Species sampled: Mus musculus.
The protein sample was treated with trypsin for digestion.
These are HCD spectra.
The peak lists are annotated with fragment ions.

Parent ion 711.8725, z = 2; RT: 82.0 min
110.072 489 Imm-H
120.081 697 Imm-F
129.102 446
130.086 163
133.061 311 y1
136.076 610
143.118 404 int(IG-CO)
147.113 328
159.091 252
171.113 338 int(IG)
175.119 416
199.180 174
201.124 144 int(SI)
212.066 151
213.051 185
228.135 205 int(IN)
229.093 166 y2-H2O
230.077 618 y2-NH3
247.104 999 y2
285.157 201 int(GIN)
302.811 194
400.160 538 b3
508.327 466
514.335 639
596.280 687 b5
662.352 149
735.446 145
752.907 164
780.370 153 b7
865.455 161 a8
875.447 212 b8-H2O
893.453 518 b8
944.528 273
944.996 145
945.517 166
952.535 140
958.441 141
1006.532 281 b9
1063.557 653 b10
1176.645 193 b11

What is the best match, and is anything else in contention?
DFHPVPSIIGINN (prob. 99%)

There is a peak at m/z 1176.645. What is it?
That peak, m/z 1176.645, is b11: the first 11 residues (DFHPVPSIIGI), charge 1+.

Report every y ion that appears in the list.
y1 and y2.

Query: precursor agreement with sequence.
Theoretical m/z 711.8724; mass error +0.1 ppm.

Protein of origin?
Pyrethroid hydrolase Ces2e (Ces2e, Q8BK48), residues 331 to 343.